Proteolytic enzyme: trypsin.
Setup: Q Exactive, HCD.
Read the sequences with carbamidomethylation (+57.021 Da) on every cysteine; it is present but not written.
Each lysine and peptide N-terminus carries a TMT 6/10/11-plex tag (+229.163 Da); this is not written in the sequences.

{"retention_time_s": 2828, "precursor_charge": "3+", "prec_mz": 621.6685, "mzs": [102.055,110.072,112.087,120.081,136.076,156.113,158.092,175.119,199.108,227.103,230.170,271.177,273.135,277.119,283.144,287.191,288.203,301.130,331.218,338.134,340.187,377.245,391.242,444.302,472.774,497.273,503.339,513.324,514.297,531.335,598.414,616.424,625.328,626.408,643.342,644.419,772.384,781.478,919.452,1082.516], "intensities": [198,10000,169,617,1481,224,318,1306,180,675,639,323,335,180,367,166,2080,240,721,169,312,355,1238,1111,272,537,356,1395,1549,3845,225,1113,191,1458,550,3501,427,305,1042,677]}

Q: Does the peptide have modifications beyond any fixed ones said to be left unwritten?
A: Nope.

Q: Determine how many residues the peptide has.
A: Number of residues: 13.

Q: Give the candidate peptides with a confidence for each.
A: TLSLHYFEEPELR
Posterior probability: 0.99

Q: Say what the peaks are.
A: 175.119 is y_1 | 288.203 is y_2 | 514.297 is y_4 | 643.342 is y_5 | 772.384 is y_6 | 919.452 is y_7 | 1082.516 is y_8 | 331.218 is b_1 | 444.302 is b_2 | 531.335 is b_3 | 644.419 is b_4 | 781.478 is b_5 | 391.242 is b_5++ | 472.774 is b_6++ | 158.092 is y_1-NH3 | 271.177 is y_2-NH3 | 497.273 is y_4-NH3 | 625.328 is y_5-H2O | 513.324 is b_3-H2O | 626.408 is b_4-H2O | 503.339 is a_3 | 616.424 is a_4 | 199.108 is internal-EP-CO | 227.103 is internal-EP | 273.135 is internal-HY-CO | 277.119 is internal-FE | 301.130 is internal-HY | 340.187 is internal-PEL | 102.055 is immonium E | 110.072 is immonium H | 112.087 is immonium R-NH3 | 120.081 is immonium F | 136.076 is immonium Y | 230.170 is tag ion

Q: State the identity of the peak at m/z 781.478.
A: The peak at m/z 781.478 comes from b_5, that is, the first 5 residues (TLSLH), charge 1+.

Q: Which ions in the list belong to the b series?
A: b1, b2, b3, b4, b5 and b6.